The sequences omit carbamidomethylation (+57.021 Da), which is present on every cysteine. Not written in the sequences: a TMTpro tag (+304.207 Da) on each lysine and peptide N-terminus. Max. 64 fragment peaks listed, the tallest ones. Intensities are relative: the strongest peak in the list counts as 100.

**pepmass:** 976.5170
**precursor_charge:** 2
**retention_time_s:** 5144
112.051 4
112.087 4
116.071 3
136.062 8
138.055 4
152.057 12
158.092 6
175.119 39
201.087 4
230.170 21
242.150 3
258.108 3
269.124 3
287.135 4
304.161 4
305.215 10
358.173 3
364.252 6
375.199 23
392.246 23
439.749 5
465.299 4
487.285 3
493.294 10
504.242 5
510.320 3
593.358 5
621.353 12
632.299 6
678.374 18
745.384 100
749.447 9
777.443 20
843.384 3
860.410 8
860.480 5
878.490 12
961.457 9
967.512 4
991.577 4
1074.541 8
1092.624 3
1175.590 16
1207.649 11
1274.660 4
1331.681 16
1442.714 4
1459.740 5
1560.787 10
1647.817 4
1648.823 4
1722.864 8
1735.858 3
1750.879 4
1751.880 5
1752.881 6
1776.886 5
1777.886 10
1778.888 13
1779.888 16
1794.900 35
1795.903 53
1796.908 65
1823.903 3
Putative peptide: STQGVTLTDLQEAER
Assignment confidence: firm, 99%
Other candidates: nothing close
Molecular formula: C75[13C]7H139N21[15N]2O31; Monoisotopic mass: 1951.0183 Da; Precursor error: +0.6 ppm; Share of listed intensity explained: 60%; Bonds covered: 14 of 14; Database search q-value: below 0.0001; Species: Homo sapiens; Neutral mass: 1951.019 Da; Residues whose order the peaks leave open: none
Identified fragments:
mz,ion
175.119,y1 +R
304.161,y2 +E
375.199,y3 +A
504.242,y4 +E
632.299,y5 +Q
745.384,y6 +L
860.410,y7 +D
961.457,y8 +T
1074.541,y9 +L
1175.590,y10 +T
1274.660,y11 +V
1331.681,y12 +G
1459.740,y13 +Q
1560.787,y14 +T
392.246,b1 +S
493.294,b2 +T
621.353,b3 +Q
678.374,b4 +G
777.443,b5 +V
878.490,b6 +T
991.577,b7 +L
1092.624,b8 +T
1207.649,b9 +D
158.092,y1-NH3
287.135,y2-NH3
358.173,y3-NH3
843.384,y7-NH3
1442.714,y13-NH3
860.480,b6-H2O
364.252,a1
465.299,a2
593.358,a3
749.447,a5
967.512,prec-H2O++
201.087,int(EA)
242.150,int(LQ)
258.108,int(QE)
112.087,Imm-R-NH3
305.215,tag ion

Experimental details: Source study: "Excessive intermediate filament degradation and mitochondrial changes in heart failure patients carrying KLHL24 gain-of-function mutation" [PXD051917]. Sample from Homo sapiens. Digest: trypsin. Acquisition details: instrument Orbitrap Exploris 480, fragmentation HCD.